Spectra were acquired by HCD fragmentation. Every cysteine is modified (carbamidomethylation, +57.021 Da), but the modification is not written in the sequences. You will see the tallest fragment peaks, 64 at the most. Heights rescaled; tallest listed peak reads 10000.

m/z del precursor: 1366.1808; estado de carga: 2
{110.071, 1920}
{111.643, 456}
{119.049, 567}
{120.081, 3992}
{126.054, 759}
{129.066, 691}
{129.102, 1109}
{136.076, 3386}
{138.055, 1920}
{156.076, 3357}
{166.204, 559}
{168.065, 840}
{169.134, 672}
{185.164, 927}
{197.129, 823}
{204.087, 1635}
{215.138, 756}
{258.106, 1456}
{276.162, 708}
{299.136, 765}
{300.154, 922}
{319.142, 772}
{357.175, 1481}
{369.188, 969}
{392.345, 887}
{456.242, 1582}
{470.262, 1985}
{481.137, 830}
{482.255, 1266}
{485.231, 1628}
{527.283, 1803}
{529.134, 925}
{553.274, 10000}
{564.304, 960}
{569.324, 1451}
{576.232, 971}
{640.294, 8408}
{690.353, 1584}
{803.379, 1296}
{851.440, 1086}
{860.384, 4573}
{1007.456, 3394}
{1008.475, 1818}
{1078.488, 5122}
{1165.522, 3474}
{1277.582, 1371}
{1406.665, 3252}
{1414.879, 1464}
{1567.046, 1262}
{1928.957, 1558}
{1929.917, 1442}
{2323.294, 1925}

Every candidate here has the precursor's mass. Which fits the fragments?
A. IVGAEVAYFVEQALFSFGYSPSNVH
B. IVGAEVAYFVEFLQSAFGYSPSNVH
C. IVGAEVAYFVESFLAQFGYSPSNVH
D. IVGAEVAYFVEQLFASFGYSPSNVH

B.

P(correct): 90%
Annotation: y5 = 553.274, y6 = 640.294, y10 = 1078.488, y8 = 860.384, Imm-F = 120.081, y11 = 1165.522, y9 = 1007.456, Imm-Y = 136.076, y1 = 156.076, y13 = 1406.665, b5 = 470.262, Imm-H = 110.071, b18 = 1928.957, internal VGAE = 357.175, internal GAE = 258.106, b6 = 569.324, y7 = 803.379, y3 = 369.188, a2 = 185.164, internal AEV = 300.154, internal PSN = 299.136, internal GA = 129.066